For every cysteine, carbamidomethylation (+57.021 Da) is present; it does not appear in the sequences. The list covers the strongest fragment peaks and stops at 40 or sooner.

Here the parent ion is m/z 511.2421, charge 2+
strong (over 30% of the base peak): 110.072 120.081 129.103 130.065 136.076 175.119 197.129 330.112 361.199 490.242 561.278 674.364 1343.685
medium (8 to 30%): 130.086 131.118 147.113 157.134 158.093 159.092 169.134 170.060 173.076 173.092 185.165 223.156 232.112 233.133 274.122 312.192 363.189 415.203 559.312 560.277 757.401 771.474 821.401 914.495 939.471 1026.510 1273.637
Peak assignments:
175.12 y1 +R
361.20 y2 +W
490.24 y3 +E
561.28 y4 +A
674.36 y5 +I
821.40 y6 +M[Oxidation]
158.09 y1-NH3
757.40 y6-CH4SO
330.11 b3-H2O
173.09 a2
159.09 imm. W
Peptide call: EAM[Oxidation]IAEWR
Reliability: confident
Lower-ranked matches: none found
PTMs: oxidation on M3
Molecular formula: C44H68N12O14S
Theoretical neutral mass: 1020.4699 Da
Error: -0.2 ppm
Intensity explained: 40%
Backbone bonds with an ion: 6 of 7
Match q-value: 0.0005
Protein match: Glycerol kinase, glycosomal (GK, Q9NJP9)
Species: Trypanosoma brucei
Observed mass: 1020.470 Da

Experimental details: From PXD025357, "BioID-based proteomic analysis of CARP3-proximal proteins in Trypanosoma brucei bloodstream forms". Taxonomy: Trypanosoma brucei. Sample conditions: material: cells; time: bloodstream form. Proteins were proteolysed with trypsin. Measurements were performed with Q Exactive as the instrument. Fragment peaks have been charge-reduced to 1+ wherever their charge could be determined.